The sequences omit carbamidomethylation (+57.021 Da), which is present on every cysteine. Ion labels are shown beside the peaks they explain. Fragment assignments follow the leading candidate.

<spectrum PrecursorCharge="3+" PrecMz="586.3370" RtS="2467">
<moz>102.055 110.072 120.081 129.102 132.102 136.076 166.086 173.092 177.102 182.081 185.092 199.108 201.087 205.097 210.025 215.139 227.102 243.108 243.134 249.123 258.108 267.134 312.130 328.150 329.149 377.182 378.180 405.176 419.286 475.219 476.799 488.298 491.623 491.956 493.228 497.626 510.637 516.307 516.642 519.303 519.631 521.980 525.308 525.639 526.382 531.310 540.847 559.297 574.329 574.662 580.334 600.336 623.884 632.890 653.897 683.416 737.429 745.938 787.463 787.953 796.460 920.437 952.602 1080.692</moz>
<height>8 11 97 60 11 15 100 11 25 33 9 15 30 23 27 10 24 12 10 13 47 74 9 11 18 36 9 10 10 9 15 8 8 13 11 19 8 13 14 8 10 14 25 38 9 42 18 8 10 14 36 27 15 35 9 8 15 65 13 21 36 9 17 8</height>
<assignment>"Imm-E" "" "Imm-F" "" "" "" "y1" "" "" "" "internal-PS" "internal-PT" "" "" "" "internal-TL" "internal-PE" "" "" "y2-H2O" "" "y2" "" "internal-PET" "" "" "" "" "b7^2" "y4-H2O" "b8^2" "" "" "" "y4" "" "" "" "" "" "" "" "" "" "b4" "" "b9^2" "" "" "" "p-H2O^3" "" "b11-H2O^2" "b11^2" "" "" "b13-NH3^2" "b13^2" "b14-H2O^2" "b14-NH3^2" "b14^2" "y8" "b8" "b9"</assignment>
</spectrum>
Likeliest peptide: KIRKPTLDKPSPETF - 0.99
Elemental formula: C80H133N21O23; Theoretical neutral mass: 1755.9883 Da; Error: +0.5 ppm; Share of listed intensity explained: 50%; Backbone bonds with an ion: 7 of 14; Protein match: Very-long-chain 3-oxoacyl-CoA reductase (HSD17B12, Q53GQ0); Position in protein: 241-255; Taxon: Homo sapiens; Termini: one end was not made by the enzyme; Residues the ladder does not order: K1-K4, P5-L7, P10-S11, P12-E13

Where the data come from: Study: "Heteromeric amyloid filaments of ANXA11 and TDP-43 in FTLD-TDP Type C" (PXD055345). Derived from Homo sapiens. Sarkosyl-insoluble filaments were extracted from cortex of individuals with FTLD-TDP Type C and analysed by chymotryptic peptide mass spectrometry. The aim was to identify the proteins that make up the filaments, including ANXA11 together with TDP-43. Runs are STAGE-tip peptide fractions from two individuals. The sample: material: prefrontal cortex, sarkosyl-insoluble filament extract; clinical group: FTLD-TDP type C; extract: sarkosyl-insoluble, chymotrypsin digest; fraction: 1. The proteins had been digested by chymotrypsin. Setup: Q Exactive Plus, HCD.